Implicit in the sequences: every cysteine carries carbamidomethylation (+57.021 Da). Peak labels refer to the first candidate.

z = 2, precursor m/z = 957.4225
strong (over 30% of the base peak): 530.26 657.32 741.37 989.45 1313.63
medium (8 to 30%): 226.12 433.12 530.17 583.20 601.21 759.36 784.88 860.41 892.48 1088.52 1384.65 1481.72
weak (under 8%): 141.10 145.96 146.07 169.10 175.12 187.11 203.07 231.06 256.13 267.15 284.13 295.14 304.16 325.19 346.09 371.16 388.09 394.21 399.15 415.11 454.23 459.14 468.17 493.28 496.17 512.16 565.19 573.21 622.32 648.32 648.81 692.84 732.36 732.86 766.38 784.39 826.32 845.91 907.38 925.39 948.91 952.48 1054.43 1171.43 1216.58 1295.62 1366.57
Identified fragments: {"175.12": "y1", "304.16": "y2", "530.26": "y4", "759.36": "y6", "860.41": "y7", "989.45": "y8", "1088.52": "y9", "1216.58": "y10", "1313.63": "y11", "657.32": "y11 2+", "692.84": "y12 2+", "1481.72": "y13", "741.37": "y13 2+", "784.88": "y14 2+", "231.06": "b2", "346.09": "b3", "433.12": "b4", "530.17": "b5", "601.21": "b6", "826.32": "b8", "925.39": "b9", "1054.43": "b10", "1295.62": "y11-H2O", "648.32": "y11-H2O 2+", "648.81": "y11-NH3 2+", "732.36": "y13-H2O 2+", "732.86": "y13-NH3 2+", "415.11": "b4-H2O", "512.16": "b5-H2O", "583.20": "b6-H2O", "907.38": "b9-H2O", "1366.57": "b13-H2O", "203.07": "a2", "573.21": "a6", "948.91": "prec-NH3 2+", "141.10": "internal PA-CO", "169.10": "internal PA", "226.12": "internal PQ", "256.13": "internal SPA", "325.19": "internal PQV", "371.16": "internal DSPA", "394.21": "internal PAPQ", "454.23": "internal PQVE", "493.28": "internal PAPQV", "622.32": "internal PAPQVE"}
Candidate: DDDSPAPQVETTQPEER, probability 99%
Modifications: none | Chemical formula: C77H120N22O35 | Monoisotopic mass: 1912.8286 Da | Intensity explained: 88% | Backbone bonds with an ion: 13 of 16 | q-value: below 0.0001 | Measured neutral mass: 1912.830 Da | Residues the ladder does not order: T12-Q13, P14-E15

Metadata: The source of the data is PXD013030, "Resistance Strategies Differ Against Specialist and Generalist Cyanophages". Sample details: organism: Synechococcus; treatment: cyanophage infection. enzyme=trypsin. Instrument: Q Exactive; fragmentation: HCD.